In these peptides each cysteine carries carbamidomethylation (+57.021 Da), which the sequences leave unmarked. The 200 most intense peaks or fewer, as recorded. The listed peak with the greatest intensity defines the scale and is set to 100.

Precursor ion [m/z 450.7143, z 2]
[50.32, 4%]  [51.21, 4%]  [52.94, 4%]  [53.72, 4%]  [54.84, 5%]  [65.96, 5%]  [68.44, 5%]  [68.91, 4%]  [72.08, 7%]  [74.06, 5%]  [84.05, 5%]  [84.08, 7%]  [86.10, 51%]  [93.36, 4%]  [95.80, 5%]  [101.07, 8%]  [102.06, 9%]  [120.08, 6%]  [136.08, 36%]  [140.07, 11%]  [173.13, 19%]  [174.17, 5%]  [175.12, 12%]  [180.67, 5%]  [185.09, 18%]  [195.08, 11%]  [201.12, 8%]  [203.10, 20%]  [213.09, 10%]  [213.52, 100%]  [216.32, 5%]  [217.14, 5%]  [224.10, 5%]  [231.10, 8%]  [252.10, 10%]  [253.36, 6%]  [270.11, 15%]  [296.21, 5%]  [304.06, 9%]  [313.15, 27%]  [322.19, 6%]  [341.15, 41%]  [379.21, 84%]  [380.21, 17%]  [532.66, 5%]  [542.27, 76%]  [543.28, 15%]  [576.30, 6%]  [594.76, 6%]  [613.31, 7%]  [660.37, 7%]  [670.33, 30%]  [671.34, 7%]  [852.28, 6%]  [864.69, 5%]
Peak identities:
y1 +R	175.12
y2 +F	322.19
y3 +G	379.21
y4 +Y	542.27
y5 +A	613.31
y6 +G	670.33
b2 +ET	231.10
b2-H2O	213.09
b3-H2O	270.11
b4-H2O	341.15
a1	102.06
a2	203.10
immonium T	74.06
immonium E-H2O	84.05
immonium F	120.08
immonium Y	136.08
y3+i	380.21
y4+i	543.28
y6+i	671.34
Candidate: ETGAYGFR
Conf.: 99%
Modifications: none
Formula: C40H57N11O13
Matched intensity: 50%
Bond coverage: 6 of 7
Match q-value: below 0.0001
Source protein: Alpha-amylase (CNAG_03146, J9VPG5)
Location: 292-299
Species: Cryptococcus neoformans
Precursor neutral mass: 899.414 Da
Residues the ladder does not order: E1-T2

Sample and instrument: Organism: Cryptococcus neoformans VNI. Proteolysis: trypsin. The instrument used was Q Exactive HF.